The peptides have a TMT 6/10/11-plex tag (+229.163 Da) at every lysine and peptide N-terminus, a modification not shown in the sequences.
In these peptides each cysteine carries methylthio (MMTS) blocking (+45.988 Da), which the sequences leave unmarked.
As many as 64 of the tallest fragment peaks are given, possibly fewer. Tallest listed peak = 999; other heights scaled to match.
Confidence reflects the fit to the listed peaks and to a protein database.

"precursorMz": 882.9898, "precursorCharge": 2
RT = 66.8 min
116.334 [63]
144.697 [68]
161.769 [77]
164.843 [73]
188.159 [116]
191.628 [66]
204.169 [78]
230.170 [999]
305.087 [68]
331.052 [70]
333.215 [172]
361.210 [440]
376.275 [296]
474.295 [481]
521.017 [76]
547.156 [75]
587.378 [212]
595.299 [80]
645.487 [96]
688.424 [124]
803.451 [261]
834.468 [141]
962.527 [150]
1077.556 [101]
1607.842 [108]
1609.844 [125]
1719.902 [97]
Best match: MLLTDQGQSWK
Estimated confidence: confident
Elemental formula: C73[13C]8H131N17[15N]2O22S | Bond coverage: 7 of 10 | Organism: Oryctolagus cuniculus | Neutral mass: 1763.965 Da | Order not fixed by the main ion series: G7-W10
Fragment ions: 230.170 -> whole tag; 333.215 -> a1; 361.210 -> b1; 376.275 -> y1; 474.295 -> b2; 587.378 -> b3; 688.424 -> b4; 803.451 -> b5; 834.468 -> y5; 962.527 -> y6; 1077.556 -> y7

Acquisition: Sampled organism(s): Oryctolagus cuniculus. LV myocardium lysed in SDC/urea, TCEP/MMTS, acetone precipitation, Lys-C/trypsin digestion, TMT 10-plex labelling and pooling, high-pH reversed-phase fractionation, microflow (HALO C18, 1 mm) or nanoflow LC on Q Exactive Plus, positive mode MS2. Conditions of this sample: strain: New Zealand White; material: left ventricular myocardium; tmt channels: daunorubicin-treated and saline control, 3 animals each. Digestion: trypsin. Fragment ions were generated by HCD.